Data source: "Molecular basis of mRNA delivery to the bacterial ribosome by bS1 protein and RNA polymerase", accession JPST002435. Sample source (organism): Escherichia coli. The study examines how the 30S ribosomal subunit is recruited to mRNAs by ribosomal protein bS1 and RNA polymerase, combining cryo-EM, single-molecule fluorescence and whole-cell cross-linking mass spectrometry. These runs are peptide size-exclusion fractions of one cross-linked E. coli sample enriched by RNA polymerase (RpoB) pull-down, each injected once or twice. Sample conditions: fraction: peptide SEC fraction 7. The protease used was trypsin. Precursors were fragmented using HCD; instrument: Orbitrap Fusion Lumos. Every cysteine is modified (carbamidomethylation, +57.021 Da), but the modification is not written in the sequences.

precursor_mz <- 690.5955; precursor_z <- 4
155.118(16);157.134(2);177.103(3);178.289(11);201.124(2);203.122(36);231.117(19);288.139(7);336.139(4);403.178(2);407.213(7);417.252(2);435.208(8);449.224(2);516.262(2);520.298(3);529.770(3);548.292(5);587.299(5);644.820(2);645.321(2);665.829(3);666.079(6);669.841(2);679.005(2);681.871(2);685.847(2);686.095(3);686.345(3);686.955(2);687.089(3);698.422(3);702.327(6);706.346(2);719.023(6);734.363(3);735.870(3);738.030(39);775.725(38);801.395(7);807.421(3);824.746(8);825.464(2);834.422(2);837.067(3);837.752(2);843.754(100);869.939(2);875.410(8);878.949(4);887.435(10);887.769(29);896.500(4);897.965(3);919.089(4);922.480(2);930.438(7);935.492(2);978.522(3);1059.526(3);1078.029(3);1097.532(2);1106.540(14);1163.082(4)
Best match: VMGFIGGTSDRPAPISDKEVDAIMN(-nh3)R [0.70]
Measured neutral mass: 2758.353 Da
What each peak is:
201.124,int(IS)
203.122,a2
231.117,b2
288.139,b3
336.139,int(MGF)
403.178,y3
407.213,a4
435.208,b4
449.224,int(MGFI)
516.262,y4
520.298,a5
529.770,y9²⁺
548.292,b5
587.299,y5
645.321,b13²⁺
665.829,y25⁴⁺
666.079,y25⁴⁺+i
686.095,precursor-H2O⁴⁺
686.345,precursor-NH3⁴⁺
702.327,y6
719.023,y20³⁺
735.870,y13²⁺
738.030,y21³⁺
775.725,y22³⁺
801.395,y7
824.746,y23³⁺
843.754,y24³⁺
887.435,y25³⁺
887.769,y25³⁺+i
897.965,y16²⁺
930.438,y8
1078.029,y20²⁺
1097.532,y21-H2O²⁺
1106.540,y21²⁺
1163.082,y22²⁺